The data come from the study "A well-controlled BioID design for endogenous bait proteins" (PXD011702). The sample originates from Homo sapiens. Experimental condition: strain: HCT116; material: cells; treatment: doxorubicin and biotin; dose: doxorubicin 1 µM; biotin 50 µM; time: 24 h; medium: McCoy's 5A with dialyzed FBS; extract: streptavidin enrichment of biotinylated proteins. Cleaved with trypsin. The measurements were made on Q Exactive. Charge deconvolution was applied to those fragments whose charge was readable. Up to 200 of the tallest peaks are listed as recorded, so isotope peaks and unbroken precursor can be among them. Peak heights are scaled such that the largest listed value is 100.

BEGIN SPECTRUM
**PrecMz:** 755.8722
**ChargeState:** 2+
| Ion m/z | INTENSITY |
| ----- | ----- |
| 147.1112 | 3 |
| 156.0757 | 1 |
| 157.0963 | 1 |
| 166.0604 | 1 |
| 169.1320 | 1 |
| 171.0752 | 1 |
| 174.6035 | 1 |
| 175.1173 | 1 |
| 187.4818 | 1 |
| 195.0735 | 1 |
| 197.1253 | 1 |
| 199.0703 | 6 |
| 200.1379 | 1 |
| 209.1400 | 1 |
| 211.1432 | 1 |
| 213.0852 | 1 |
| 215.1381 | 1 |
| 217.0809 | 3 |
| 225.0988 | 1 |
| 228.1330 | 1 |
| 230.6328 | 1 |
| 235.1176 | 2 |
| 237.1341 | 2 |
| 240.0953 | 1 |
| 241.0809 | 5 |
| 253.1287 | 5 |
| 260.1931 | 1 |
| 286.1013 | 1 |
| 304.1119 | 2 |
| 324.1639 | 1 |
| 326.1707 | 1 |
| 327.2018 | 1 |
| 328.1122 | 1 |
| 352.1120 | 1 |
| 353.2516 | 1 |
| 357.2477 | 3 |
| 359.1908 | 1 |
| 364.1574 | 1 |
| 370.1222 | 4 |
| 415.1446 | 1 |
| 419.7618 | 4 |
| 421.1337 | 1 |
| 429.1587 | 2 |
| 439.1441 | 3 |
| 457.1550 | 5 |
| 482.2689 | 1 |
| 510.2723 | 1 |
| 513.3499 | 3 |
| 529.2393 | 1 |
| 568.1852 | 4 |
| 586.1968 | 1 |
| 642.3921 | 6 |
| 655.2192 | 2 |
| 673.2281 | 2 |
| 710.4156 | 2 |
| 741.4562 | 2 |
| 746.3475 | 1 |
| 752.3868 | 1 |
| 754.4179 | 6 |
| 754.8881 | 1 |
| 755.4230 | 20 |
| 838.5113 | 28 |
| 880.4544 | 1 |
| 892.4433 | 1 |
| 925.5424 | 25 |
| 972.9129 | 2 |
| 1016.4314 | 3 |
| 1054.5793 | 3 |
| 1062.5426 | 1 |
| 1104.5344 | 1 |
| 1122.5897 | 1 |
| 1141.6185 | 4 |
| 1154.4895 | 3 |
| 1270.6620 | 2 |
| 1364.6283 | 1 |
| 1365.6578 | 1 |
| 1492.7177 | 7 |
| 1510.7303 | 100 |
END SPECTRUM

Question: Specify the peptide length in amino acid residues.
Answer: Peptide length = 13 residues.

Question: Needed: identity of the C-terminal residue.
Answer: Lysine, K.

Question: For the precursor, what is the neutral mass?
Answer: (m/z − 1.00728) × 2 = 1509.730 Da.

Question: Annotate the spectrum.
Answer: 147.1112 -> y1; 199.0703 -> int(ES-H2O); 211.1432 -> int(PL); 213.0852 -> a2; 217.0809 -> int(ES); 241.0809 -> b2; 260.1931 -> y2; 286.1013 -> int(SES-H2O); 304.1119 -> int(SES); 326.1707 -> int(PVE); 352.1120 -> b3-H2O; 357.2477 -> y3; 370.1222 -> b3; 419.7618 -> y7^2; 429.1587 -> a4; 439.1441 -> b4-H2O; 457.1550 -> b4; 482.2689 -> int(PVER); 513.3499 -> y4; 568.1852 -> b5-H2O; 586.1968 -> b5; 642.3921 -> y5; 655.2192 -> b6-H2O; 673.2281 -> b6; 741.4562 -> y6; 838.5113 -> y7; 925.5424 -> y8; 1054.5793 -> y9; 1141.6185 -> y10; 1154.4895 -> b10; 1270.6620 -> y11; 1364.6283 -> b12; 1510.7303 -> precursor

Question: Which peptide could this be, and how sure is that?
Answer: [Gln->pyro-Glu]-QEESESPVERPLK (almost certain, 99%)

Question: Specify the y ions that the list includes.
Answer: y1, y2, y3, y4, y5, y6, y7, y8, y9, y10 and y11.

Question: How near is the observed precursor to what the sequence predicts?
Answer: The calculated m/z comes out at 755.8728, for an error of -0.8 ppm.

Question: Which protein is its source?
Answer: SRSF protein kinase 1 (SRPK1, Q96SB4), residues 306 to 318.

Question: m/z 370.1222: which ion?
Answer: m/z 370.1222, ion b3, the first 3 residues (QEE), charge 1+.